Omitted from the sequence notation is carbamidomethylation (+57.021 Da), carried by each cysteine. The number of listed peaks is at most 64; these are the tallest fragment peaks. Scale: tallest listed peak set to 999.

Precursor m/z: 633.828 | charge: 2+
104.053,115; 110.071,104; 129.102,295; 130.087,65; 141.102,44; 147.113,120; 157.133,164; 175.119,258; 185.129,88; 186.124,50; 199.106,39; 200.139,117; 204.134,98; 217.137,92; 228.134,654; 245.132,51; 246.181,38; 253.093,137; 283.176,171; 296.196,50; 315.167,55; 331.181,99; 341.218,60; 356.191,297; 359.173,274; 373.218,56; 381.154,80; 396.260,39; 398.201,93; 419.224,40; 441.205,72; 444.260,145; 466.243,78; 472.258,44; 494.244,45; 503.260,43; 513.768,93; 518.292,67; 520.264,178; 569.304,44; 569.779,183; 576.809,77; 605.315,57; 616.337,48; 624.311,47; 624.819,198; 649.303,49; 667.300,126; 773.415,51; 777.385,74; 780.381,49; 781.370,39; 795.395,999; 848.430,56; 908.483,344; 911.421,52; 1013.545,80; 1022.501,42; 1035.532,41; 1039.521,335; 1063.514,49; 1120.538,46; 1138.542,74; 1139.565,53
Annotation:
104.053  M immonium
129.102  y1-H2O
130.087  y1-NH3
147.113  y1
186.124  y2-H2O
200.139  a3
204.134  y2
217.137  int IM-CO
228.134  b3
245.132  int IM
315.167  y3-NH3
331.181  a4
359.173  b4
398.201  y7²⁺
419.224  y4
444.260  a5
472.258  b5
520.264  y9²⁺
569.304  b6
576.809  y10²⁺
605.315  y11²⁺
624.819  prec-H2O²⁺
777.385  y7-H2O
795.395  y7
848.430  b8
908.483  y8
1022.501  y9-NH3
1039.521  y9
1063.514  b10
1120.538  b11
Putative peptide: GGIMLPEKSQGK + a sodium ion in place of a proton (+21.982 Da) (site open) (probable)
Precursor neutral mass: 1265.641 Da

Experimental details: Species in the dataset: Homo sapiens and Mus musculus. The enzyme used for digestion was trypsin. Source instrument: Q Exactive.